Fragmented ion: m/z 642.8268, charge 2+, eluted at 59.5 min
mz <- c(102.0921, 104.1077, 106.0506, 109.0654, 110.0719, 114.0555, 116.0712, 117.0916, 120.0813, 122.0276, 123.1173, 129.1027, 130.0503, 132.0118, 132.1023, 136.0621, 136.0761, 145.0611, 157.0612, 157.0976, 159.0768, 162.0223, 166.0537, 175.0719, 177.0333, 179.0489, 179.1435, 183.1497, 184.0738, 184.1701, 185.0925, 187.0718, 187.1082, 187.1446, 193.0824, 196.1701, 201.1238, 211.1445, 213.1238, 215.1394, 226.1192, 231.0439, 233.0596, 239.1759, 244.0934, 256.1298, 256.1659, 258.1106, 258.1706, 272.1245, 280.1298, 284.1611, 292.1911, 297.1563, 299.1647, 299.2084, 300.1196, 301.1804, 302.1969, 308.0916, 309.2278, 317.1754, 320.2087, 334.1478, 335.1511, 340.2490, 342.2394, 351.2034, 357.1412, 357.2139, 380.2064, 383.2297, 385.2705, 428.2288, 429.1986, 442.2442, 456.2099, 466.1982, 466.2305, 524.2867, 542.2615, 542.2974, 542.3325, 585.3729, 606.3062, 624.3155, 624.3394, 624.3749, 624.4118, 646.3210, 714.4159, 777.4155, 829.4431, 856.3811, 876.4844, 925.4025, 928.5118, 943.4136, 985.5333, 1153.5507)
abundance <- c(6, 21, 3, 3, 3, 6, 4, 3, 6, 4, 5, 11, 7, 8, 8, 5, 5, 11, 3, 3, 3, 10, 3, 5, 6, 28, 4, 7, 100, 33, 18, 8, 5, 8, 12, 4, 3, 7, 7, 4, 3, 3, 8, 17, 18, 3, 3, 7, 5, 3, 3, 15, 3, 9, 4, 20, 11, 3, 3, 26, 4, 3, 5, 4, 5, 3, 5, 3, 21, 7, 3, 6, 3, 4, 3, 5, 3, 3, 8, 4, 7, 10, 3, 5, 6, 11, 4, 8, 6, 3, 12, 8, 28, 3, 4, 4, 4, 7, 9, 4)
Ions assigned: 114.0555: b1, 132.1023: y1, 157.0976: a2, 185.0925: b2, 272.1245: a3, 300.1196: b3, 342.2394: y3, 357.1412: b4, 456.2099: b5, 585.3729: y5, 714.4159: y6, 829.4431: y7, 856.3811: b8, 925.4025: b9-H2O, 928.5118: y8, 943.4136: b9, 985.5333: y9, 1153.5507: b11
Interpretation: [Acetyl]-AADGVDERSPLL (0.99)
Modified residues: acetylation on the N-terminus
Molecular formula: C54H89N15O21
Error: +2.6 ppm
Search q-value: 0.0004
Organism: Mus musculus
Observed mass: 1283.639 Da

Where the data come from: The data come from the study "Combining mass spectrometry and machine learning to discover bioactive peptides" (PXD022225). Organism of origin: Mus musculus. Note that the peptides were measured with no protease digestion. Fragmentation = HCD.